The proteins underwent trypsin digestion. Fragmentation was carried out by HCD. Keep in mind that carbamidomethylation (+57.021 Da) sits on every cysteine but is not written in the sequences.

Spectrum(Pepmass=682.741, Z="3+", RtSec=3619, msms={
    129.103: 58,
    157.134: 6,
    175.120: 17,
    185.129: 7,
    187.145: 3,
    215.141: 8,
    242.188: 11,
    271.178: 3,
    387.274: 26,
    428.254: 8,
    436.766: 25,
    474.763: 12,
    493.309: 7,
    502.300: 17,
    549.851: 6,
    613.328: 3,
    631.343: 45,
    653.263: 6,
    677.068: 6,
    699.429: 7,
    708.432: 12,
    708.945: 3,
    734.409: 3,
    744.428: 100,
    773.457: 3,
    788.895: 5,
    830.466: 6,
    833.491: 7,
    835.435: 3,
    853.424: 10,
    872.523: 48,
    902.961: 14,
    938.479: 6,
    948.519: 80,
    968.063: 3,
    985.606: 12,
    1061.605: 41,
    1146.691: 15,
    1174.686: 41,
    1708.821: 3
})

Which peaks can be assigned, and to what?
175.120 = y1 +R; 387.274 = y3 +VL; 502.300 = y4 +D; 631.343 = y5 +E; 744.428 = y6 +L; 872.523 = y7 +K; 436.766 = y7 2+; 985.606 = y8 +L; 493.309 = y8 2+; 549.851 = y9 2+ +L; 215.141 = b2 +IT; 833.491 = b7; 948.519 = b8 +D; 474.763 = b8 2+; 1061.605 = b9 +L; 1174.686 = b10 +L; 708.432 = b12 2+ +KL; 830.466 = b14 2+ +ED; 271.178 = y2-NH3; 613.328 = y5-H2O; 428.254 = y7-NH3 2+; 699.429 = b12-H2O 2+; 187.145 = a2; 1146.691 = a10; 677.068 = parent-NH3 3+; 242.188 = internal LK

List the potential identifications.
{"ITLRSYVDLLKLEDVLR": "99%"}

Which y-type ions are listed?
y1, y3, y4, y5, y6, y7, y8 and y9.